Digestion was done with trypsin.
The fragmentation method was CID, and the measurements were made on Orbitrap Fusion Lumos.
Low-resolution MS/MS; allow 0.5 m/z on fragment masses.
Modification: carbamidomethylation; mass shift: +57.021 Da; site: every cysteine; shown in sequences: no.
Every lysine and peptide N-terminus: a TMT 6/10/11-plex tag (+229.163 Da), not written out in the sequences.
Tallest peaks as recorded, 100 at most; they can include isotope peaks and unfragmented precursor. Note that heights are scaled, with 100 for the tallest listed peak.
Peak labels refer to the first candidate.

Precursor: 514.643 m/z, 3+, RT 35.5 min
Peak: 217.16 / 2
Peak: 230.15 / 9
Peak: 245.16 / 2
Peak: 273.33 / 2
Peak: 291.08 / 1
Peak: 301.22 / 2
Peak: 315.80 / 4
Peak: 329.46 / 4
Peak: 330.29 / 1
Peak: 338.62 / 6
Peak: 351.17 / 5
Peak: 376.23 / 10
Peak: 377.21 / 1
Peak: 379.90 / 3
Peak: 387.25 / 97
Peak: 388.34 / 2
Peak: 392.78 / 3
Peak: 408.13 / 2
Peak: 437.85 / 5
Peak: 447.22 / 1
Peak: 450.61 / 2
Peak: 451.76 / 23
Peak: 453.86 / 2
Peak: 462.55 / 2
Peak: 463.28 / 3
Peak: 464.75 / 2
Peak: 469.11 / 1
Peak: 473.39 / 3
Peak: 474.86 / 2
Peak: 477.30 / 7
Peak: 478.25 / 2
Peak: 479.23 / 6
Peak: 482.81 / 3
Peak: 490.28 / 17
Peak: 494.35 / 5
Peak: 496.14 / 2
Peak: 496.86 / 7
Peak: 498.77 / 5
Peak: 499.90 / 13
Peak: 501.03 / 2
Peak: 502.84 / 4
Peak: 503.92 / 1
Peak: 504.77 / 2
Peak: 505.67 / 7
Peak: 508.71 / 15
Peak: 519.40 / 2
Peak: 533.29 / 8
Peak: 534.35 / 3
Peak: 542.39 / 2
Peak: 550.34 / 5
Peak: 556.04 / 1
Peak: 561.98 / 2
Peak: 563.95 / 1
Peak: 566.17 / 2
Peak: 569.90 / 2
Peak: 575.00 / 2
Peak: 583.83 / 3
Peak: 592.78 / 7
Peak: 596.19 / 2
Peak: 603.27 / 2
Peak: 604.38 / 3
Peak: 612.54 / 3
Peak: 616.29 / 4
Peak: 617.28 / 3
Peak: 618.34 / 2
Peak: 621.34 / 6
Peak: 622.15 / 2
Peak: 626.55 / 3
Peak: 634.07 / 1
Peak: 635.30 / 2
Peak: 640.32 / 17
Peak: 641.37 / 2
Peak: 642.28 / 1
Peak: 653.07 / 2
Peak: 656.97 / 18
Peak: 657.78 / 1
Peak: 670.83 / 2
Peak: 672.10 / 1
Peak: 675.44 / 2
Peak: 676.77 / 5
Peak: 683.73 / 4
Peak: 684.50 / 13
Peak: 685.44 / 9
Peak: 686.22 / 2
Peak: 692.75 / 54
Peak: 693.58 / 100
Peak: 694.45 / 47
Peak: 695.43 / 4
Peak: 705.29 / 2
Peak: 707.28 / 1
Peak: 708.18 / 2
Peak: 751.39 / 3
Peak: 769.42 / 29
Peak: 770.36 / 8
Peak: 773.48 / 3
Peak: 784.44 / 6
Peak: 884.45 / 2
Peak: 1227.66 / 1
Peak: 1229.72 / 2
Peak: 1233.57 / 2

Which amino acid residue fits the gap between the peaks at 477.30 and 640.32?
Observed 163.02, residue mass 163.06, matched to tyrosine (Y).

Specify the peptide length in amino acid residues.
A total of 7 residues.

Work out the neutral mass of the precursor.
From (m/z − 1.00728) × 3 we get 1540.907 Da.

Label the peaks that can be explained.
[(387.25, "b3^2"), (769.42, "y4"), (451.76, "b4^2"), (640.32, "y3"), (508.71, "prec-18^3"), (376.23, "y1"), (533.29, "b5^2"), (770.36, "y4 iso1"), (477.30, "y2"), (621.34, "y6^2"), (583.83, "b6^2"), (773.48, "b3"), (478.25, "y2 iso1"), (377.21, "y1 iso1")]

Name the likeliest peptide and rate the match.
AKDEYTK, probability 99%

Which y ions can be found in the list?
y1, y2, y3, y4 and y6.